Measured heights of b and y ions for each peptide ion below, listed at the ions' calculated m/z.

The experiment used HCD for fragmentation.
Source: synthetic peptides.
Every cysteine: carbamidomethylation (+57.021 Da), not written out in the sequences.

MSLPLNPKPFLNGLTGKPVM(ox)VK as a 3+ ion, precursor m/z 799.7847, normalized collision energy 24
219.08 15 b2
332.16 8 b3
438.25 15 y8++
523.31 8 y10++
589.34 23 y5
758.93 15 y14++
774.45 23 y7
871.51 85 y16++
875.50 23 y8
928.53 23 y17++
985.07 15 y18++
1033.60 100 y19++
1133.65 8 y21++

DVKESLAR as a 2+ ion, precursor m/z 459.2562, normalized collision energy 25
175.12 11 y1
215.10 8 b2
246.16 2 y2
343.20 3 b3
352.21 100 y6++
359.24 3 y3
401.74 89 y7++
446.27 25 y4
472.24 7 b4
575.31 70 y5
703.41 41 y6

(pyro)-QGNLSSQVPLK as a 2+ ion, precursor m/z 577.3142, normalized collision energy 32
147.11 23 y1
169.06 5 b2
260.20 6 y2
283.10 92 b3
357.25 100 y3
396.19 20 b4
456.32 12 y4
483.22 23 b5
584.38 4 y5
671.41 42 y6
758.44 69 y7
797.38 4 b8
871.52 4 y8

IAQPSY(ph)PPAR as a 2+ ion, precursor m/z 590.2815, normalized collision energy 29
175.12 1 y1
185.13 10 b2
313.19 12 b3
385.67 3 y6++
434.19 37 y7++
440.26 22 y4
498.22 1 y8++
683.29 2 y5
770.32 6 y6
867.38 100 y7
1066.47 1 y9

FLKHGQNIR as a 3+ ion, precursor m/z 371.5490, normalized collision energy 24
175.12 7 y1
261.16 7 b2
263.66 4 b4++
288.20 5 y2
292.17 1 b5++
294.17 1 y5++
356.20 3 b6++
362.70 100 y6++
402.25 20 y3
413.22 2 b7++
426.74 85 y7++
483.29 80 y8++
526.31 2 b4
530.30 6 y4
587.33 39 y5
724.38 28 y6

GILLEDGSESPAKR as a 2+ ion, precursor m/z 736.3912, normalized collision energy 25
171.11 22 b2
175.12 17 y1
284.20 100 b3
303.21 3 y2
374.25 2 y3
397.28 25 b4
416.22 4 y8++
471.30 21 y4
473.73 6 y9++
526.32 15 b5
538.25 20 y10++
558.34 29 y5
594.80 73 y11++
641.35 17 b6
651.34 98 y12++
687.38 15 y6
698.37 3 b7
707.88 2 y13++
774.41 16 y7
785.40 3 b8
831.43 71 y8
914.45 4 b9
946.46 74 y9
1001.48 6 b10
1075.50 84 y10
1169.57 2 b12
1188.59 39 y11
1297.66 4 b13
1301.67 8 y12

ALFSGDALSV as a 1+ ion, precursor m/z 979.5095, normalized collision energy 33
118.09 1 y1
185.13 98 b2
205.12 22 y2
318.20 8 y3
332.20 62 b3
389.24 1 y4
419.23 29 b4
476.25 9 b5
591.28 100 b6
648.32 2 y7
662.31 88 b7
775.40 13 b8
795.39 3 y8
862.43 4 b9

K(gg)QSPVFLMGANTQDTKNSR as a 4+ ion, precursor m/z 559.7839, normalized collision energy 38
175.12 36 y1
262.15 17 y2
278.15 8 b4++
303.17 7 y5++
371.20 21 b2
376.19 29 y3
401.22 14 b6++
458.24 48 b3
475.24 31 y8++
504.29 25 y4
532.26 30 y9++
555.29 14 b4
567.78 17 y10++
596.29 100 y11++
605.34 69 y5
654.36 85 b5
661.81 43 y12++
718.35 8 y13++
720.36 85 y6
801.43 76 b6
848.42 65 y7
914.51 20 b7
949.47 46 y8
1063.51 20 y9
1191.57 21 y11

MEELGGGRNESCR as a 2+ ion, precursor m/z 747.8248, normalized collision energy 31
175.12 28 y1
261.09 33 b2
335.15 4 y2
390.13 42 b3
411.19 3 y6++
422.18 37 y3
496.72 4 y9++
503.22 3 b4
551.22 3 y4
553.26 79 y10++
617.78 100 y11++
665.27 12 y5
830.38 4 b8
944.43 3 b9
1073.47 29 b10
1160.50 4 b11
1320.53 12 b12

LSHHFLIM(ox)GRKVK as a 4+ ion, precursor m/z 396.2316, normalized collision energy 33
147.11 78 y1
201.12 14 b2
238.12 6 b4++
246.18 12 y2
311.66 19 b5++
338.18 16 b3
367.72 16 y6++
368.20 10 b6++
415.58 32 y10+++
424.26 46 y7++
461.27 40 y11+++
475.24 9 b4
480.80 24 y8++
490.28 52 y12+++
554.34 51 y9++
587.40 34 y5
622.31 45 b5
622.87 100 y10++
734.43 33 y6
847.52 17 y7
960.60 19 y8
1107.67 6 y9